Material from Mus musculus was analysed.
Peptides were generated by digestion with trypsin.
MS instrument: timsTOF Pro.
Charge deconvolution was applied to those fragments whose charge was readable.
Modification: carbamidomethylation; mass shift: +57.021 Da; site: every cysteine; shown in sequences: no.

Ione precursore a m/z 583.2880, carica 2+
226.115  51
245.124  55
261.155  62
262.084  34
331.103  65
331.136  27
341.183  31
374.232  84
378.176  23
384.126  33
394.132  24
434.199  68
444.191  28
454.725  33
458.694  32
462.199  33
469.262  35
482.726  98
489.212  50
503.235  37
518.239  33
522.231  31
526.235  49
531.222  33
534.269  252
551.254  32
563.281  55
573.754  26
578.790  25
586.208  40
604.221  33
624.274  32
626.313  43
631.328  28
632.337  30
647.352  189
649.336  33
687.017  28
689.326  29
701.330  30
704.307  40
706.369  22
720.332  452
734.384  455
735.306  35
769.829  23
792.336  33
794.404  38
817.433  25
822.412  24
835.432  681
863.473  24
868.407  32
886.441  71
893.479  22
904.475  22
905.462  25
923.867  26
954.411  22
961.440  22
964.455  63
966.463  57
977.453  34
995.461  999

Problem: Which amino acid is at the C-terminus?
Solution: It is lysine (K).

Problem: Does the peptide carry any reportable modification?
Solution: No reportable modification.

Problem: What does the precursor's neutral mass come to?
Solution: 1164.561 Da, i.e. (m/z − 1.00728) × 2.

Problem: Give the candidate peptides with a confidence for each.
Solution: AVCTSICINK 0.99

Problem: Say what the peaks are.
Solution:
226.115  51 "?"
245.124  55 "?"
261.155  62 "y2"
262.084  34 "CT internal"
331.103  65 "?"
331.136  27 "?"
341.183  31 "?"
374.232  84 "?"
378.176  23 "?"
384.126  33 "?"
394.132  24 "?"
434.199  68 "?"
444.191  28 "?"
454.725  33 "?"
458.694  32 "?"
462.199  33 "CTSI internal"
469.262  35 "?"
482.726  98 "?"
489.212  50 "?"
503.235  37 "?"
518.239  33 "?"
522.231  31 "?"
526.235  49 "?"
531.222  33 "?"
534.269  252 "y4"
551.254  32 "?"
563.281  55 "?"
573.754  26 "?"
578.790  25 "?"
586.208  40 "?"
604.221  33 "?"
624.274  32 "?"
626.313  43 "?"
631.328  28 "?"
632.337  30 "?"
647.352  189 "y5"
649.336  33 "?"
687.017  28 "?"
689.326  29 "?"
701.330  30 "?"
704.307  40 "?"
706.369  22 "?"
720.332  452 "?"
734.384  455 "y6"
735.306  35 "?"
769.829  23 "?"
792.336  33 "b7"
794.404  38 "?"
817.433  25 "?"
822.412  24 "?"
835.432  681 "y7"
863.473  24 "?"
868.407  32 "?"
886.441  71 "?"
893.479  22 "?"
904.475  22 "?"
905.462  25 "?"
923.867  26 "?"
954.411  22 "?"
961.440  22 "?"
964.455  63 "?"
966.463  57 "?"
977.453  34 "y8-H2O"
995.461  999 "y8"

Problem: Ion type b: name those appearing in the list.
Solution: b7.

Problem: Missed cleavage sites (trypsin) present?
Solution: Count: 0.